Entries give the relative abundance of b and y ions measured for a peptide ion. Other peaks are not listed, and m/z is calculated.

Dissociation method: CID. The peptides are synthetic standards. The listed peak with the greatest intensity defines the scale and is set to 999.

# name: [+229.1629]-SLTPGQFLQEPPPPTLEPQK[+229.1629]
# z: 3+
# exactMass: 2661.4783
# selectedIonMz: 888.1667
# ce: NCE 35
ProductMz	Int.	Annotation
1332.772	100	y10
1330.720	260	b10
1235.720	40	y9
1201.678	20	b9
1138.667	20	y8
1073.619	40	b8
1066.583	10	y17++
960.535	30	b7
944.561	20	y6
851.982	40	y13++
843.514	50	y5
813.467	30	b6
795.440	20	y12++
731.411	50	y11++
730.430	20	y4
666.890	999	y10++
618.363	70	y9++
601.387	50	y3
569.837	60	y8++
531.334	50	b3
376.276	80	y1

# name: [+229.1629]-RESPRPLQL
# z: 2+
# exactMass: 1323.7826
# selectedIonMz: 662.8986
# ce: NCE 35
ProductMz	Int.	Annotation
939.526	270	y8
855.500	130	b5
810.483	360	y7
723.451	150	y6
699.399	20	b4
626.398	20	y5
602.346	70	b3
597.351	999	b8++
533.322	120	b7++
515.314	180	b2
476.780	10	b6++
470.297	130	y4
428.254	90	b5++
405.745	20	y7++
386.271	220	b1
260.160	30	y2

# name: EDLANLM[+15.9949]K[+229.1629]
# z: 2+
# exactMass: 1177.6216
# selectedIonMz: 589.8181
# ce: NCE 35
ProductMz	Int.	Annotation
1049.586	110	y7
934.559	30	y6
821.475	140	y5
803.360	160	b7
750.438	410	y4
656.325	200	b6
636.395	380	y3
543.241	170	b5
525.297	170	y7++
523.311	999	y2
467.783	220	y6++
429.198	70	b4
411.241	200	y5++
376.276	729	y1
375.723	120	y4++
358.161	130	b3
245.077	30	b2

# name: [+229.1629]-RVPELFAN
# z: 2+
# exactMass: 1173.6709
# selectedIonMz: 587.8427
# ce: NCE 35
ProductMz	Int.	Annotation
1042.625	110	b7
971.588	160	b6
824.519	150	b5
789.414	30	y7
711.435	80	b4
690.346	60	y6
582.393	10	b3
521.816	999	b7++
486.297	549	b6++
485.340	120	b2
464.250	50	y4
412.763	130	b5++
386.271	90	b1
356.221	200	b4++
351.166	30	y3
204.098	30	y2

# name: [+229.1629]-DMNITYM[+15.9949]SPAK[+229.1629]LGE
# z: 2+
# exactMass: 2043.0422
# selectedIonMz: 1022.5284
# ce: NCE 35
ProductMz	Int.	Annotation
1699.860	143	y13
1568.819	71	y12
1454.776	143	y11
1369.633	71	b10
1341.692	428	y10
1240.645	285	y9
1201.543	214	b8
1114.511	285	b7
1077.581	214	y8
967.476	428	b6
949.002	999	b13++
930.546	571	y7
920.491	500	b12++
863.949	928	b11++
850.433	71	y13++
843.514	714	y6
804.412	428	b5
746.461	71	y5
703.365	642	b4
675.424	428	y4
590.281	571	b3
476.238	143	b2
345.197	357	b1

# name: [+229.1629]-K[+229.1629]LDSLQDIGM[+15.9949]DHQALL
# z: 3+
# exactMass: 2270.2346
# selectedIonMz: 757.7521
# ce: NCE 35
ProductMz	Int.	Annotation
1456.710	67	y13
1015.655	67	b5
1014.035	133	b14++
1013.508	166	y9
914.487	300	b12++
900.424	133	y8
845.958	366	b11++
815.539	100	b3
788.444	67	b10++
714.927	999	b9++
686.416	300	b8++
629.874	866	b7++
587.428	33	b1
581.341	100	y5
572.361	166	b6++
508.331	67	b5++
451.789	67	b4++
408.273	732	b3++

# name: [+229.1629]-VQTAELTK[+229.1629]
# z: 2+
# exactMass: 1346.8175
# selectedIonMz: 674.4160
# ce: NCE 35
ProductMz	Int.	Annotation
1019.593	515	y7
972.556	182	b7
891.535	363	y6
871.509	303	b6
790.487	272	y5
758.425	515	b5
719.450	272	y4
629.382	999	b4
590.407	515	y3
558.345	394	b3
510.300	61	y7++
477.323	394	y2
457.297	363	b2
446.271	61	y6++
376.276	242	y1
360.229	30	y4++
329.239	303	b1

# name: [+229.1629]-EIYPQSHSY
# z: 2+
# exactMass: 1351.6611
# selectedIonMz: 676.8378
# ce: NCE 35
ProductMz	Int.	Annotation
1084.562	20	b7
994.463	20	y8
947.504	340	b6
881.379	40	y7
860.472	310	b5
732.413	20	b4
718.315	140	y6
635.360	350	b3
621.263	10	y5
586.301	999	b8++
542.785	300	b7++
493.204	90	y4
472.297	70	b2
406.172	80	y3
359.213	40	b1
269.113	10	y2

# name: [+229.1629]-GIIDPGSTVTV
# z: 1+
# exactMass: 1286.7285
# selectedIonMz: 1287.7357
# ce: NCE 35
ProductMz	Int.	Annotation
1170.657	110	b10
1069.609	170	b9
970.541	60	b8
869.493	40	b7
782.461	20	b6
660.356	60	y7
628.387	999	b4
513.360	70	b3
400.276	30	b2

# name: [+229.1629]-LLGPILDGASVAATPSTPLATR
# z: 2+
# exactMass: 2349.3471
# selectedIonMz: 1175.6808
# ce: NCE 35
ProductMz	Int.	Annotation
1895.023	230	y20
1838.002	140	y19
1794.021	30	b17
1740.949	20	y18
1692.973	10	b16
1627.865	120	y17
1514.781	230	y16
1508.889	220	b14
1407.841	140	b13
1399.754	959	y15
1342.733	50	y14
1336.804	140	b12
1271.695	190	y13
1265.767	100	b11
1184.663	60	y12
1085.595	290	y11
1079.666	420	b9
1014.558	180	y10
1008.629	70	b8
951.608	999	b7
948.015	10	y20++
943.521	160	y9
842.473	559	y8
836.581	200	b6
745.420	20	y7
723.497	220	b5
658.388	20	y6
610.413	40	b4
557.341	100	y5
513.360	220	b3
456.338	180	b2
343.254	60	b1

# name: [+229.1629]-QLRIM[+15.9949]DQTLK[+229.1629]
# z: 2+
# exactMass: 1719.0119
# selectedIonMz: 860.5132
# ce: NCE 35
ProductMz	Int.	Annotation
1002.560	666	b6
833.493	83	y5
718.466	999	y4
376.276	250	y1

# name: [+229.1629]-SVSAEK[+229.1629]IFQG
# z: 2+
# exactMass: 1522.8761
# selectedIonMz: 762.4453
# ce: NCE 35
ProductMz	Int.	Annotation
1320.793	30	b8
1207.688	130	y9
1173.724	60	b7
1108.620	290	y8
1060.640	60	b6
1021.588	120	y7
950.551	110	y6
821.508	200	y5
724.929	999	b9++
703.382	250	b5
660.900	709	b8++
587.366	629	b7++
574.340	130	b4
530.824	500	b6++
503.303	100	b3
475.779	20	y6++
416.271	120	b2
317.202	120	b1